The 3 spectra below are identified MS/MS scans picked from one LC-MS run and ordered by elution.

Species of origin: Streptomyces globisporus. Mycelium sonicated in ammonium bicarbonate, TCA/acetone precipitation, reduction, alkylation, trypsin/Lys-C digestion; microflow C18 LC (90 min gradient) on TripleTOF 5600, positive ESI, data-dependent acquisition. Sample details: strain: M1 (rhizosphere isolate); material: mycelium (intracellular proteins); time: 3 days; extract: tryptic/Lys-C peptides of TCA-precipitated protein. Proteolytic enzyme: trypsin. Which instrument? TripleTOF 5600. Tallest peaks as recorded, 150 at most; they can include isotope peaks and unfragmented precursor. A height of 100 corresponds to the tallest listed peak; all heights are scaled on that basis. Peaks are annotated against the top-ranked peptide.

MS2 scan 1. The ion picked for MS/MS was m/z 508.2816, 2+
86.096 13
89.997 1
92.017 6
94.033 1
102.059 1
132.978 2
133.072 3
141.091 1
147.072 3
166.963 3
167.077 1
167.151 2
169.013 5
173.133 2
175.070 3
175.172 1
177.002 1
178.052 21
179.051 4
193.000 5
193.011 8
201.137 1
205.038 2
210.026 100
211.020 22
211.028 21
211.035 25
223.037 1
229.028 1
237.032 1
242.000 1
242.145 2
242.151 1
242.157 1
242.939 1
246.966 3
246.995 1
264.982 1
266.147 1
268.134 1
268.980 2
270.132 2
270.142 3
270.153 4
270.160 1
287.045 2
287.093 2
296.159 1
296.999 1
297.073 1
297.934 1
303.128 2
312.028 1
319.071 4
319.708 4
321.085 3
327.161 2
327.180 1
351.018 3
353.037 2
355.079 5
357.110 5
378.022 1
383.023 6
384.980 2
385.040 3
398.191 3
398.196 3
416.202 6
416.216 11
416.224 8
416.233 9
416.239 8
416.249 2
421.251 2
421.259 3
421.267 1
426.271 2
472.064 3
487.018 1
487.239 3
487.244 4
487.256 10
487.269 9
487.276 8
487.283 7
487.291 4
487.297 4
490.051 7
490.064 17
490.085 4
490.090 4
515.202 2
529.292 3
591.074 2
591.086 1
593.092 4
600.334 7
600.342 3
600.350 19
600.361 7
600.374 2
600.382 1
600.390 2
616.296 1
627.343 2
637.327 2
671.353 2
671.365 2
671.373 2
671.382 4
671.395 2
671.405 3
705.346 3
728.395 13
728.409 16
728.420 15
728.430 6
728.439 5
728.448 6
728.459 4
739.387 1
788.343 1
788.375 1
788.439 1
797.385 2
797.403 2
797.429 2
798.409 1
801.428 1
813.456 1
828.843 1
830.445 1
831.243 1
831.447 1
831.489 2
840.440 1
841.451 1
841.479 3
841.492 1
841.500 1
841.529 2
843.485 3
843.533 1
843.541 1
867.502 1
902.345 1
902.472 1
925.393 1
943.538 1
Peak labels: [(416.224, "y4"), (487.256, "y5"), (600.350, "y6"), (671.382, "y7"), (728.409, "y8"), (841.479, "y9"), (421.251, "y9 2+"), (175.070, "b2"), (416.216, "b5"), (529.292, "b6"), (600.334, "b7"), (270.142, "b3-H2O"), (327.161, "b4-H2O"), (398.196, "b5-H2O"), (86.096, "Imm-L/I")]
Possible sequences:
#1 SSLGALAPGSR (very high, 99%)
Chemical formula: C42H74N14O15
Monoisotopic mass: 1014.5458 Da
Mass error: +2.8 ppm
Neutral mass: 1014.549 Da
Residues whose order the peaks leave open: P8-R11

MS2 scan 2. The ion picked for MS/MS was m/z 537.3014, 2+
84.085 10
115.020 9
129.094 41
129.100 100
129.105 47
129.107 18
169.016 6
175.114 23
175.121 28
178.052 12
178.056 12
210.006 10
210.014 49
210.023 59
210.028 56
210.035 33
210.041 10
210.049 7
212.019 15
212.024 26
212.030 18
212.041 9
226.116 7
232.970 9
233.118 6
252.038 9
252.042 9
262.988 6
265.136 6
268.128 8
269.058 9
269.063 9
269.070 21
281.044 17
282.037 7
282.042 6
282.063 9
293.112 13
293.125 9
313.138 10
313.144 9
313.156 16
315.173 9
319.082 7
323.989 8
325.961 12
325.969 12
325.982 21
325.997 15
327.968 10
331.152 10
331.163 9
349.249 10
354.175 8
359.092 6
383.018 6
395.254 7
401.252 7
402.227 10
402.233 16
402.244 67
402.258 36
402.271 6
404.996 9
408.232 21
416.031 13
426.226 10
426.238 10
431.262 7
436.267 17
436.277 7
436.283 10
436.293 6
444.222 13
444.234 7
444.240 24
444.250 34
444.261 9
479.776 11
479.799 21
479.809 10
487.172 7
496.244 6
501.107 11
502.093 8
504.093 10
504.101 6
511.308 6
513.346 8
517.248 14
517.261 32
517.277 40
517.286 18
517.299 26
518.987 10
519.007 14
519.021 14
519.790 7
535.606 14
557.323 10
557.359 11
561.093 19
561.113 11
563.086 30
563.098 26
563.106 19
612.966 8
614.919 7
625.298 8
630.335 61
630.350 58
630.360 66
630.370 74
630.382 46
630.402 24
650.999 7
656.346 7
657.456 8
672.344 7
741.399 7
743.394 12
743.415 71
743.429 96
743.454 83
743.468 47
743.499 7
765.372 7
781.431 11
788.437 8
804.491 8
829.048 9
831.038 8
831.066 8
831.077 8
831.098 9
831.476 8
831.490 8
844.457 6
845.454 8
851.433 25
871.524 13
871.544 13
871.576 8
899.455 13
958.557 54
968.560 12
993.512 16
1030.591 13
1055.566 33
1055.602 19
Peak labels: [(175.121, "y1"), (402.244, "y4"), (517.277, "y5"), (630.360, "y6"), (743.429, "y7"), (871.544, "y8"), (436.267, "y8 2+"), (958.557, "y9"), (331.163, "b3"), (444.250, "b4"), (557.323, "b5"), (672.344, "b6"), (313.156, "b3-H2O"), (426.238, "b4-H2O")]
Possible sequences:
#1 DSKLIDGAVR (very high, 99%)
Chemical formula: C45H80N14O16
Monoisotopic mass: 1072.5877 Da
Mass error: +0.5 ppm
Neutral mass: 1072.588 Da
Residues whose order the peaks leave open: G7-V9

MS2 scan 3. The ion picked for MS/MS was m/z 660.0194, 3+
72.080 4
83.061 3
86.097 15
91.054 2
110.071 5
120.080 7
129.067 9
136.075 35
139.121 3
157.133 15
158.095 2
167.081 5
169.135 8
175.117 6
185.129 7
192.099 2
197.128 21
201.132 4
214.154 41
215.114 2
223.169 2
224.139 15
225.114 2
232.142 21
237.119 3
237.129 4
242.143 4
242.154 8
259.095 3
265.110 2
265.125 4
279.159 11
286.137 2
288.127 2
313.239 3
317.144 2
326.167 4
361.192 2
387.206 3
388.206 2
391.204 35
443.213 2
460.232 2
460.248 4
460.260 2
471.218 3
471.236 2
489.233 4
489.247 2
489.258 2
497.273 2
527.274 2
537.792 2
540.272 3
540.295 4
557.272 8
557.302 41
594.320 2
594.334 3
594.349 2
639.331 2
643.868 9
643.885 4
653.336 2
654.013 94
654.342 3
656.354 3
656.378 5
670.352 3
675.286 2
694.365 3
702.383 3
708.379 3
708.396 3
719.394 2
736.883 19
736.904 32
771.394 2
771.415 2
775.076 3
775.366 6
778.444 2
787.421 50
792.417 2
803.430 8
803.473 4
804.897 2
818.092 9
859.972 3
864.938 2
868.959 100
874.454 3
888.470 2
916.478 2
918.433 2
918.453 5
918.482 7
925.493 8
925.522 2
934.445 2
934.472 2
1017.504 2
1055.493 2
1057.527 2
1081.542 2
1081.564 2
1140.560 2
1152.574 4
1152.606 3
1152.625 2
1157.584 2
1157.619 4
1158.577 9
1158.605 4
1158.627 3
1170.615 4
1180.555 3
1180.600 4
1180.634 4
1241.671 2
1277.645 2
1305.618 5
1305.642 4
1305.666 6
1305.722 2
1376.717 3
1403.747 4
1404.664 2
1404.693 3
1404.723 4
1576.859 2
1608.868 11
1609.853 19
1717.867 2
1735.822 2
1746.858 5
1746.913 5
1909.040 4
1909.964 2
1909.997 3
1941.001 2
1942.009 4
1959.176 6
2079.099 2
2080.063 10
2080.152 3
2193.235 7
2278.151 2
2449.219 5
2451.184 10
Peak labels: [(175.117, "y1"), (232.142, "y2"), (361.192, "y3"), (460.248, "y4"), (557.302, "y5"), (279.159, "y5 2+"), (656.378, "y6"), (803.430, "y7"), (918.482, "y8"), (537.792, "y9 2+"), (594.334, "y10 2+"), (643.868, "y11 2+"), (708.379, "y12 2+"), (736.904, "y13 2+"), (787.421, "y14 2+"), (868.959, "y15 2+"), (925.493, "y16 2+"), (242.154, "b2"), (1746.913, "b15"), (158.095, "y1-NH3"), (215.114, "y2-NH3"), (540.272, "y5-NH3"), (1170.615, "y10-NH3"), (916.478, "y16-H2O 2+"), (224.139, "b2-H2O"), (387.206, "b3-H2O"), (489.233, "b4-NH3"), (1157.584, "b10-H2O"), (1158.577, "b10-NH3"), (1305.642, "b11-NH3"), (653.336, "b11-NH3 2+"), (1403.747, "b12-H2O"), (1404.723, "b12-NH3"), (702.383, "b12-H2O 2+"), (864.938, "b15-H2O 2+"), (214.154, "a2"), (654.013, "precursor-H2O 3+"), (169.135, "VP-CO internal"), (197.128, "VP internal"), (72.080, "Imm-V"), (86.097, "Imm-L/I"), (120.080, "Imm-F"), (136.075, "Imm-Y"), (388.206, "b3-H2O iso1"), (654.342, "precursor-H2O 3+ iso1")]
Possible sequences:
#1 QIYTGEVLRDFVPVEGR (very high, 99%)
Chemical formula: C89H140N24O27
Monoisotopic mass: 1977.0320 Da
Mass error: +2.2 ppm
Neutral mass: 1977.036 Da
Residues whose order the peaks leave open: none